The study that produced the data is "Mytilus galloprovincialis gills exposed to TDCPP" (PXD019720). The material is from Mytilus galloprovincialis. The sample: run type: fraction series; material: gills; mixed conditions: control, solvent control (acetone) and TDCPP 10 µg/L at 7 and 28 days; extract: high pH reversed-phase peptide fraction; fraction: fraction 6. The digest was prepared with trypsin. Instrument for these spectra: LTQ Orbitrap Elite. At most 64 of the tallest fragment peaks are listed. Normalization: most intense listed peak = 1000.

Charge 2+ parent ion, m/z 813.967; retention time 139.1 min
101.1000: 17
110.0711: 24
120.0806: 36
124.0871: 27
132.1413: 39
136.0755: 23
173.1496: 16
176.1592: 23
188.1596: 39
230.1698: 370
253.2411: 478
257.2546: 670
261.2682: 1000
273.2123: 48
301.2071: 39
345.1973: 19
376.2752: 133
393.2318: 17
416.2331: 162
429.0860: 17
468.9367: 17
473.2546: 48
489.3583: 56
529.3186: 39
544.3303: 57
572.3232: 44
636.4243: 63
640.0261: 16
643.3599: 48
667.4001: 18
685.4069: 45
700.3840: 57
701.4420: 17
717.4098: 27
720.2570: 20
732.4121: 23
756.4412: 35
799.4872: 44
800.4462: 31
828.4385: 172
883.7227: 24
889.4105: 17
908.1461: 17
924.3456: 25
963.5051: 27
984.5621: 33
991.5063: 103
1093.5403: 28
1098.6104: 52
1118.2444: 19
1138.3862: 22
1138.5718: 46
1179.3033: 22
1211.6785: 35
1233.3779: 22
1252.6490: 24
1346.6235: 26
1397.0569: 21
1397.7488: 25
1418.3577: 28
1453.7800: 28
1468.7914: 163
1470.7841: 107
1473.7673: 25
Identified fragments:
imm. F	120.0806
imm. Y	136.0755
whole tag	230.1698
a1	273.2123
b1	301.2071
y1	376.2752
b2	416.2331
y2	489.3583
b3	529.3186
y3	636.4243
b4	643.3599
b5	700.3840
y4	799.4872
a6	800.4462
b6	828.4385
a7	963.5051
y6	984.5621
b7	991.5063
y7	1098.6104
b8	1138.5718
First choice: (+229.16)-ADLNGQYFLK(+229.16), 99%
Calculated mass: 1625.9183 Da; Intensity explained: 32%; Bonds covered: 9 of 9; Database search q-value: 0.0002; Precursor neutral mass: 1625.919 Da